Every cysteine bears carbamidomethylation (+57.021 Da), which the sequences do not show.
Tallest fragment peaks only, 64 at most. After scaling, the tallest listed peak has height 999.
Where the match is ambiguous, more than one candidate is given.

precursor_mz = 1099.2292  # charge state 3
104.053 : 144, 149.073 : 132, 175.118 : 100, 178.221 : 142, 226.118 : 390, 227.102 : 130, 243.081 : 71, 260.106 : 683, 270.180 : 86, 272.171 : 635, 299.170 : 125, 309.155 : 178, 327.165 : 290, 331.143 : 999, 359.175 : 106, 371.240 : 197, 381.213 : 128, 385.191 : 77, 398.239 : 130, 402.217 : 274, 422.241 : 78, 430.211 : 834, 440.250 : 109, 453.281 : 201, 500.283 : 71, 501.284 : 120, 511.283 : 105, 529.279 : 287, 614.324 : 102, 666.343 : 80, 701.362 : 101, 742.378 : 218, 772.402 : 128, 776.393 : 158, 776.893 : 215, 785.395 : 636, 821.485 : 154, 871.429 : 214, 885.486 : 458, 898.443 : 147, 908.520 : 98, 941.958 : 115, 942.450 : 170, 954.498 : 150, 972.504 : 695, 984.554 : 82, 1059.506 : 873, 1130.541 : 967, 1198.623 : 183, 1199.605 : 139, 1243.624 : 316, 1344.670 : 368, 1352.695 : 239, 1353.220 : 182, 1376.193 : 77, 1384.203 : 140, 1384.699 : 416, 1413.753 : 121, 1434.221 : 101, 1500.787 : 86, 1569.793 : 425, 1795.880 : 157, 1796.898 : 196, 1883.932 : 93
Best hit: MQAVVPLNKM[Oxidation]TAISPEPQTLASTEQNEVPR - 99%
Precursor error: +2.1 ppm; Backbone bonds with an ion: 18 of 29; Precursor neutral mass: 3294.666 Da; Order taken from the database: M1-Q2, P6-I13, P15-E16, P17-Q18, S22-T23
Peak annotations: b3 = 331.143, y10 = 1130.541, y9 = 1059.506, b4 = 430.211, b2 = 260.106, y14++ = 785.395, y2 = 272.171, y14 = 1569.793, y25++ M+1 = 1384.699, PQ internal = 226.118, y12 = 1344.670, y11 = 1243.624, PQT internal = 327.165, b5 = 529.279, a4 = 402.217, y6 = 742.378, y14-H2O++ M+1 = 776.893, y7 = 871.429, PLNK internal = 453.281, y3 = 371.240, y16 M+1 = 1796.898, PQT-H2O internal = 309.155, y17++ M+1 = 942.450, y14-H2O++ = 776.393, y16 = 1795.880, y16++ = 898.443, imm. M = 104.053, y25++ = 1384.203, PE internal = 227.102, QAVV internal = 398.239, QAV internal = 299.170, b13 = 1413.753, a5 = 501.284, y17++ = 941.958, PQTL internal = 440.250, PQTLA internal = 511.283, y5 = 614.324, PLNKM[Oxidation]T internal = 701.362, y1 = 175.118, AVV internal = 270.180, b14 = 1500.787, PEPQTL internal = 666.343, b2-NH3 = 243.081, y4 = 500.283

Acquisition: Experimental condition: run type: standard; material: synthetic tryptic peptide pool. Acquisition: HCD on Orbitrap Fusion ETD. Sample: chemically synthesised peptides.